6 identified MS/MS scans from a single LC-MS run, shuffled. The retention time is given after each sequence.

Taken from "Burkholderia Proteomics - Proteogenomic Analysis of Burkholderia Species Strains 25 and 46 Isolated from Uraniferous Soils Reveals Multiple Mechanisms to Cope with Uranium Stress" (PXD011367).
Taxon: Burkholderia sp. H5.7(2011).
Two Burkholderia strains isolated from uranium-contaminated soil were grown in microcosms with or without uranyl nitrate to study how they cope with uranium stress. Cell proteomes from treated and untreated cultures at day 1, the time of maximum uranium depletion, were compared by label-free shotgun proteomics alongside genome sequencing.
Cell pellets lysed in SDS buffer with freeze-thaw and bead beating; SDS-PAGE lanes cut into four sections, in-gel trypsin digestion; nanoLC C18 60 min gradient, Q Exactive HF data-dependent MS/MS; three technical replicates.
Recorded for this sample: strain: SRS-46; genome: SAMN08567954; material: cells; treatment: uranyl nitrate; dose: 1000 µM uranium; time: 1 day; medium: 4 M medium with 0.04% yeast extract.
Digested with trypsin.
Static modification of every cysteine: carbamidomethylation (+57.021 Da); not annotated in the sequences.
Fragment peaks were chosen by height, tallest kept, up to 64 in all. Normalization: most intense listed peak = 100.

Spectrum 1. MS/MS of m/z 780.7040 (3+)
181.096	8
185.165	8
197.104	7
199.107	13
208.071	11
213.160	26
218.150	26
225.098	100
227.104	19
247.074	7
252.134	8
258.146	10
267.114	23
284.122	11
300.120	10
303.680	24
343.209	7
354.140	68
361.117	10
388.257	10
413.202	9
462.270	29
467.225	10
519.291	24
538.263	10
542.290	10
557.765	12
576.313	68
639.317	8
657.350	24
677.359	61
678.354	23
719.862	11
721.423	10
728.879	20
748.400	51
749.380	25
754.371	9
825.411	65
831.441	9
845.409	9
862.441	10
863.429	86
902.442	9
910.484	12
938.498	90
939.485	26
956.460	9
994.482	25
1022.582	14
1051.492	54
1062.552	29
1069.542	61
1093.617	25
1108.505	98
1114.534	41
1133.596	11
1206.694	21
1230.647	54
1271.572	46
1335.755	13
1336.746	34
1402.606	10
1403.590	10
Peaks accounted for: y2 (218.150), y4 (462.270), y5 (519.291), y6 (576.313), y7 (677.359), y8 (748.400), y9 (863.429), y10 (994.482), y11 (1051.492), y12 (1108.505), y13 (1271.572), y14 (1402.606), b5 (542.290), b7 (754.371), b8 (825.411), b8(2+) (413.202), b9 (938.498), b10 (1069.542), y9-18 (845.409), int. MD (247.074), int. PDA (284.122), int. GGMD (361.117)
Hits:
1. IKGENPDAIMYGGMDATGGPFAK: 99%
Recorded at 42.8 min

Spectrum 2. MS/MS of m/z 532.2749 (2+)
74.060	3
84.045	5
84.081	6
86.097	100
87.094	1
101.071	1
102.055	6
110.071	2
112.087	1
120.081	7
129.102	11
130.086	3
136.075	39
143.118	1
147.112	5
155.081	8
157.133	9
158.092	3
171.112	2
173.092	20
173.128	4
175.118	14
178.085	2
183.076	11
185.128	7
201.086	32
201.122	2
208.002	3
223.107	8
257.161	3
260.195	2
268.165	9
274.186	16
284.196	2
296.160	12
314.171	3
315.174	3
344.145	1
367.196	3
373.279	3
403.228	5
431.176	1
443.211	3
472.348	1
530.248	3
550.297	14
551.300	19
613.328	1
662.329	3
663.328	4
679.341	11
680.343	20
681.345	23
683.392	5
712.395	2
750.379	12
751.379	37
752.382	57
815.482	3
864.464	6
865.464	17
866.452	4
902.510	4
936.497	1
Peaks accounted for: y1 (175.118), y2 (274.186), y3 (403.228), y4 (550.297), y5 (679.341), y6 (750.379), b2 (201.086), b3 (314.171), y1-17 (158.092), y2-17 (257.161), b2-18 (183.076), b3-18 (296.160), b4-18 (367.196), a1 (102.055), a2 (173.092), int. AI-28 (157.133), int. AI (185.128), immonium E-18 (84.045), immonium L/I (86.097), immonium R-17 (112.087), immonium F (120.081)
Hits:
1. EAIAEFEVR: 99%
Recorded at 35.4 min

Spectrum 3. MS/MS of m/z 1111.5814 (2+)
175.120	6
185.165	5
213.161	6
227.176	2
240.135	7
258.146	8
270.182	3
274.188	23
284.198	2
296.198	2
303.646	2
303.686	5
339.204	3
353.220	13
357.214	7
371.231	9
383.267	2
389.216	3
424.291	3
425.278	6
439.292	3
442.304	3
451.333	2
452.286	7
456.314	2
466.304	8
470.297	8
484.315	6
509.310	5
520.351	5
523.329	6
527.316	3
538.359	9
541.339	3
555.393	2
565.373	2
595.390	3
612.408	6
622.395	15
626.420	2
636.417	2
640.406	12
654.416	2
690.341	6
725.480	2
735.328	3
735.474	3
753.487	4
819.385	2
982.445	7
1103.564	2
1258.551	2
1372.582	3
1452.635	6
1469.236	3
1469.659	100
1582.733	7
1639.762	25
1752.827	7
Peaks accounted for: y1 (175.120), y2 (274.188), y6 (690.341), y7 (819.385), y8 (982.445), y10 (1258.551), y11 (1372.582), y12 (1469.659), y12(2+) (735.328), y13 (1582.733), y14 (1639.762), y15 (1752.827), b2 (213.161), b3 (270.182), b4 (357.214), b5 (470.297), b7 (640.406), b8 (753.487), y12-17 (1452.635), b4-18 (339.204), b5-18 (452.286), b6-18 (565.373), b7-18 (622.395), b8-18 (735.474), a2 (185.165), a5 (442.304), a7 (612.408), int. LL (227.176), int. LGS-18 (240.135), int. LGS (258.146), int. LLG (284.198), int. LGSL (371.231)
Hits:
1. VLGSLLGLPNFEYETADEVR: 90%
Recorded at 53.4 min

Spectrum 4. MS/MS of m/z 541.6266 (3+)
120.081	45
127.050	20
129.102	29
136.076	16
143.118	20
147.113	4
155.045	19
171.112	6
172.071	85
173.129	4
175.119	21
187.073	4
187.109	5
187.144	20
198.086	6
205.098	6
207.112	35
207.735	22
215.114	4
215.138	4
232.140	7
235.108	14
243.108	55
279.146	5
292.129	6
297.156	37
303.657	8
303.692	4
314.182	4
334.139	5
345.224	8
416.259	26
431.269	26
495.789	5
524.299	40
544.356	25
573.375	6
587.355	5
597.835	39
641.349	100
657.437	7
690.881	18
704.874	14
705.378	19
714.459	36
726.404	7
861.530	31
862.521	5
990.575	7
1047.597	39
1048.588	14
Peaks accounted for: y1 (175.119), y2 (232.140), y3 (345.224), y4 (416.259), y5 (544.356), y6 (657.437), y7 (714.459), y8 (861.530), y8(2+) (431.269), y9 (990.575), y9(2+) (495.789), y10 (1047.597), y10(2+) (524.299), y11(2+) (597.835), y12(2+) (641.349), y13(2+) (690.881), y14(2+) (726.404), b2 (172.071), b3 (243.108), b2-17 (155.045), a3 (215.114), int. AV-28 (143.118), int. AV (171.112), int. GE (187.073), int. VS (187.109), int. FG (205.098), int. SF-28 (207.112), int. SF (235.108), int. SFG (292.129), int. FGE (334.139), immonium F (120.081)
Hits:
1. GNAVSFGEFGLKAIGR: 99%
Recorded at 45.3 min

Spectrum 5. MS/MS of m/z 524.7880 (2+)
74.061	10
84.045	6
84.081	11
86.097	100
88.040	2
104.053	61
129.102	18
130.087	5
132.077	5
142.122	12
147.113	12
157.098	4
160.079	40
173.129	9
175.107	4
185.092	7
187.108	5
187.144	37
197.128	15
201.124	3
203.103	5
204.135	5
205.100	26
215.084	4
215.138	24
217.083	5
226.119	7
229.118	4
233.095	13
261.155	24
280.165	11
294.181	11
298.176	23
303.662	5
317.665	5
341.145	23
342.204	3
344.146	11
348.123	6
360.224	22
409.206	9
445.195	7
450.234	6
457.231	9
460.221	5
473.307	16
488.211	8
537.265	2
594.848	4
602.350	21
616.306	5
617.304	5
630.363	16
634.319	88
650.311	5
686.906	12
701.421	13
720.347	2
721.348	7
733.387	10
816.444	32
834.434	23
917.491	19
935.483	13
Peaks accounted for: y1 (147.113), y2 (294.181), y4 (537.265), y5 (634.319), y5(2+) (317.665), y6 (733.387), y7 (834.434), y8 (935.483), b2 (215.138), y1-18 (129.102), y1-17 (130.087), y5-18 (616.306), y7-17(2+) (409.206), b2-18 (197.128), b3-18 (298.176), a2 (187.144), int. TV-28 (173.129), int. TT-28 (175.107), int. TT-18 (185.092), int. TV (201.124), int. TT (203.103), int. PEN (341.145), int. PENF (488.211), immonium T (74.061), immonium E-18 (84.045), immonium K-17 (84.081), immonium L/I (86.097)
Hits:
1. ITTVPENFK: 99%
Likely also present: MTDVEIVGGK (2+), giving y2 (204.135), b2 (233.095), y3 (261.155), b3 (348.123), y4 (360.224), y5 (473.307), y6 (602.350), y7 (701.421), y8 (816.444), y9 (917.491)
Recorded at 30.4 min

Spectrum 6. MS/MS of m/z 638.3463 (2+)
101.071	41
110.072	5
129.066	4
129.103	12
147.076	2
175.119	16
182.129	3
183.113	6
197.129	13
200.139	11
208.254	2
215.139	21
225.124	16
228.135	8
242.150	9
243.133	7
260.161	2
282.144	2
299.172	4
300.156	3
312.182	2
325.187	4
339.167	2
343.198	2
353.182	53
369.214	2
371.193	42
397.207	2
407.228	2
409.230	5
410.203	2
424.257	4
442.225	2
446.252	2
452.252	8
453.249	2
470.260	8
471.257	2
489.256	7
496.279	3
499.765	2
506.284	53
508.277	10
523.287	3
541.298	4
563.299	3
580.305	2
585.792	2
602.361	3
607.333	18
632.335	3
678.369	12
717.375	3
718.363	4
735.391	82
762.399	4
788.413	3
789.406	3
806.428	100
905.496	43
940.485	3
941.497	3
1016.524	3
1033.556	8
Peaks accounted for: y1 (175.119), y3 (409.230), y4 (506.284), y5 (607.333), y6 (678.369), y7 (735.391), y8 (806.428), y9 (905.496), y9(2+) (453.249), y10 (1033.556), b2 (243.133), b3 (371.193), b4 (470.260), b5 (541.298), y4-17 (489.256), y7-18 (717.375), y7-17 (718.363), y8-18 (788.413), y8-17 (789.406), y10-17 (1016.524), y10-18(2+) (508.277), b2-18 (225.124), b3-18 (353.182), b4-18 (452.252), b5-18 (523.287), b6-18 (580.305), a2 (215.139), a3 (343.198), int. AG (129.066), int. QV-28 (200.139), int. QV (228.135), int. LQ (242.150), int. QVA (299.172), immonium Q (101.071), immonium H (110.072)
Hits:
1. ELQVAGATPPHR: 99%
Recorded at 25.5 min